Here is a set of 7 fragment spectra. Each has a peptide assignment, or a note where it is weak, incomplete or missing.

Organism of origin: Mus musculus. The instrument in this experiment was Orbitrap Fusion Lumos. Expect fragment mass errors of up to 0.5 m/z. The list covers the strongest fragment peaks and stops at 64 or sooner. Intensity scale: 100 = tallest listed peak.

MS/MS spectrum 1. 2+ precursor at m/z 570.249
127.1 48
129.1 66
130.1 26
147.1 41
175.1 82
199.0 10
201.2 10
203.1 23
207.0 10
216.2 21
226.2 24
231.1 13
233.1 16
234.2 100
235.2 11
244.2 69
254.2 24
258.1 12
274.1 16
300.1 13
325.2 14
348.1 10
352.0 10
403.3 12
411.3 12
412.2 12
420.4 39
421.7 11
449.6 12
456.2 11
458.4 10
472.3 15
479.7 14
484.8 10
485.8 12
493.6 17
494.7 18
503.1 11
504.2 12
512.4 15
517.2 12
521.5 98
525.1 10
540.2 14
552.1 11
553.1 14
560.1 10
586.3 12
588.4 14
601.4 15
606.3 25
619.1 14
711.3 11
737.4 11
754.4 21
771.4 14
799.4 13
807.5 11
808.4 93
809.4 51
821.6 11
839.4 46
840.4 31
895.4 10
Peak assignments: 147.1 y1; 234.2 y2; 840.4 y7; 203.1 b2; 300.1 b3; 456.2 b4; 553.1 b5; 129.1 y1-H2O; 216.2 y2-H2O; 586.3 y6-H3PO4; 839.4 y8-H3PO4; 420.4 y8-H3PO4²⁺; 606.3 b6-H2O; 808.4 b8-H3PO4; 895.4 b9-H3PO4; 175.1 a2; 521.5 precursor-H3PO4²⁺; 809.4 b8-H3PO4+i
Call: AMPRPAS(ph)DSK - high, 95%
Calculated monoisotopic mass: 1138.4842 Da
Share of listed intensity explained: 52%
Bond coverage: 6 of 9
Taxon: Mus musculus
Precursor neutral mass: 1138.483 Da
Order not fixed by the main ion series: A1-M2, A6-D8

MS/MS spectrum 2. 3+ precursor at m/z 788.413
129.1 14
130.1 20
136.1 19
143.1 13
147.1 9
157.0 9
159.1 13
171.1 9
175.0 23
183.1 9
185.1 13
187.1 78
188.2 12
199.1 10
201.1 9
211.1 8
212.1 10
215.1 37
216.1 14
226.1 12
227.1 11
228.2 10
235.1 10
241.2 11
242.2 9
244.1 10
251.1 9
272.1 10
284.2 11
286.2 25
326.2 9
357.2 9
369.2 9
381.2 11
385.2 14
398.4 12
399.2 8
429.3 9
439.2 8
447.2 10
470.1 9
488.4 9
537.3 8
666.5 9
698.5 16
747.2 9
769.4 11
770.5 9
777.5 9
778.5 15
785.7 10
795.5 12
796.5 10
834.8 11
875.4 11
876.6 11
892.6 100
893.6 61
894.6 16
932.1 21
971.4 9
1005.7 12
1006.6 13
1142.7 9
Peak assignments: -
Call: no confident match
Precursor neutral mass: 2362.217 Da

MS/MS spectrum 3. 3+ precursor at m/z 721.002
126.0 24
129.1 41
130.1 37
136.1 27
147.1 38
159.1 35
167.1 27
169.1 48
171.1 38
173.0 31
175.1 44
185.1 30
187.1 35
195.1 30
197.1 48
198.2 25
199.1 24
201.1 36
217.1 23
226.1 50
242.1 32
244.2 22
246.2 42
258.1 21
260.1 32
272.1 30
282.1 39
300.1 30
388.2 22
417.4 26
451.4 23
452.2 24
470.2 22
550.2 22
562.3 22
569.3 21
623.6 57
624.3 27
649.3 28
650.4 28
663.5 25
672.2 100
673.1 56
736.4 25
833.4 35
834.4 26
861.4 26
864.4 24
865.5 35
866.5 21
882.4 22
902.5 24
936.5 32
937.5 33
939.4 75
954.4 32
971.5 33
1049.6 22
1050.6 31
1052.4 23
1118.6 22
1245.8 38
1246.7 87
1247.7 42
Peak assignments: -
Call: none found
Precursor neutral mass: 2159.984 Da

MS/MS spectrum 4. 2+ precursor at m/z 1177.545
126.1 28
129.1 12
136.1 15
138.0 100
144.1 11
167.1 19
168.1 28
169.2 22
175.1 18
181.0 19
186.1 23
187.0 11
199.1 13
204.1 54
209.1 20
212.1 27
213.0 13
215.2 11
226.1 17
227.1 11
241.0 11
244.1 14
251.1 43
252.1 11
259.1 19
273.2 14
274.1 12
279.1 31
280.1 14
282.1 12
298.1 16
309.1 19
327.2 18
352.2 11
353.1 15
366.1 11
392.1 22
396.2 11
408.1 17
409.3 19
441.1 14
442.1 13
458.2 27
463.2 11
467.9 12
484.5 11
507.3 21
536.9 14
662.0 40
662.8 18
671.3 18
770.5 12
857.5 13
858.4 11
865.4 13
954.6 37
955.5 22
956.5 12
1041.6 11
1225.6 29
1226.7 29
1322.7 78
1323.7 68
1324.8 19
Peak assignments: 175.1 y1; 458.2 y3; 671.3 y6; 770.5 y7; 857.5 y8; 954.6 y9; 1041.6 y10; 1225.6 y12; 1322.7 y13; 662.0 y13²⁺; 1226.7 b12; 199.1 b2-H2O; 955.5 y9+i; 1323.7 y13+i
Call: ESPAGT(ph)PNPTPPSSPSVGGVPWR - low, 60% or ESPAGTPNPT(ph)PPSSPSVGGVPWR - very low, 25% or ES(ph)PAGTPNPTPPSSPSVGGVPWR - very low, 15%
Taxon: Mus musculus
Precursor neutral mass: 2353.075 Da

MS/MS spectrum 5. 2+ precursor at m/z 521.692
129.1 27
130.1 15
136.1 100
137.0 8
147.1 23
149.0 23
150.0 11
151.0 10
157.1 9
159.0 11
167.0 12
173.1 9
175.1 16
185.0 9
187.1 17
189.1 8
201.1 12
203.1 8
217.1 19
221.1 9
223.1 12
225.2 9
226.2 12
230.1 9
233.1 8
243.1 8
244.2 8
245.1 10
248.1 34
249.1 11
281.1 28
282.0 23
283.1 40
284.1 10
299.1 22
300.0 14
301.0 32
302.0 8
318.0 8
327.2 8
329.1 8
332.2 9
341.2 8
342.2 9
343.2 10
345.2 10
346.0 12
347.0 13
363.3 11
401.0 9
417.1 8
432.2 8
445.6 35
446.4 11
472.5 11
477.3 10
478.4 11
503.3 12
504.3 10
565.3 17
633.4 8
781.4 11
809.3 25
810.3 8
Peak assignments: 147.1 y1; 248.1 y2; 363.3 y3; 283.1 y5²⁺; 129.1 y1-H2O; 230.1 y2-H2O; 345.2 y3-H2O; 781.4 y7-H3PO4; 233.1 b2-H3PO4; 565.3 y5 or b4
Call: YS(ph)FSDDTK - very high, 98%
Calculated monoisotopic mass: 1041.3692 Da
Share of listed intensity explained: 20%
Bond coverage: 4 of 7
Taxon: Mus musculus
Precursor neutral mass: 1041.369 Da
Order not fixed by the main ion series: Y1-F3, S4-D5

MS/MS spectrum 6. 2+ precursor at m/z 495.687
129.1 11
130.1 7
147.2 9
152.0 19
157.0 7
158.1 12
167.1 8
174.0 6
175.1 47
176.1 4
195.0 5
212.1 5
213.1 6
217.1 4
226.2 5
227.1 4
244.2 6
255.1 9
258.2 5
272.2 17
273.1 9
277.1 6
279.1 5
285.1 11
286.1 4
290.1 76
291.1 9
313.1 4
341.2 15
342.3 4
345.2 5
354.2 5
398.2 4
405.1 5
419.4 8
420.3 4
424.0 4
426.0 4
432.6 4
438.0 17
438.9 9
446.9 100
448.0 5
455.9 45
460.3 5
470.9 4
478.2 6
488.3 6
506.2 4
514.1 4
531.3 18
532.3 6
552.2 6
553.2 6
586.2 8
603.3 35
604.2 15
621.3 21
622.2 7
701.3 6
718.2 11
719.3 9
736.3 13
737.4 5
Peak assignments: 175.1 y1; 290.1 y2; 405.1 y3; 552.2 y4; 272.2 b2; 586.2 b4; 158.1 y1-NH3; 621.3 y5-H3PO4; 736.3 y6-H3PO4; 255.1 b2-NH3; 341.2 b3-H3PO4; 488.3 b4-H3PO4; 603.3 b5-H3PO4; 718.2 b6-H3PO4; 129.1 a1; 244.2 a2; 446.9 precursor-H3PO4²⁺; 604.2 b5-H3PO4+i; 622.2 y5-H3PO4+i; 737.4 y6-H3PO4+i
Call: RDS(ph)FDDR - high, 90%
Calculated monoisotopic mass: 989.3604 Da
Share of listed intensity explained: 57%
Bond coverage: 5 of 6
Precursor neutral mass: 989.359 Da
Order not fixed by the main ion series: R1-D2

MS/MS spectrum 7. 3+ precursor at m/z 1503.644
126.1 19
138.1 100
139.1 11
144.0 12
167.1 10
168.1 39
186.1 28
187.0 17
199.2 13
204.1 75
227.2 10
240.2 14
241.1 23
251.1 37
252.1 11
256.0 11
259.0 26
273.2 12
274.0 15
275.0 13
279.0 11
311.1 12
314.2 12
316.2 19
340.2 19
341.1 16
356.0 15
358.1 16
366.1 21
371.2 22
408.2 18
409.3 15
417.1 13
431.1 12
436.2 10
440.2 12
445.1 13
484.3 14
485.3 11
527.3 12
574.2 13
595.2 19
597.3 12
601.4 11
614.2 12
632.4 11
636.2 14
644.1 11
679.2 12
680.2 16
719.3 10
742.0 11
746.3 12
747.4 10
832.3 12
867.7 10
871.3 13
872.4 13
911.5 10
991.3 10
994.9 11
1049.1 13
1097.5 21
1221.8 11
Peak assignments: -
Call: none found
Precursor neutral mass: 4507.910 Da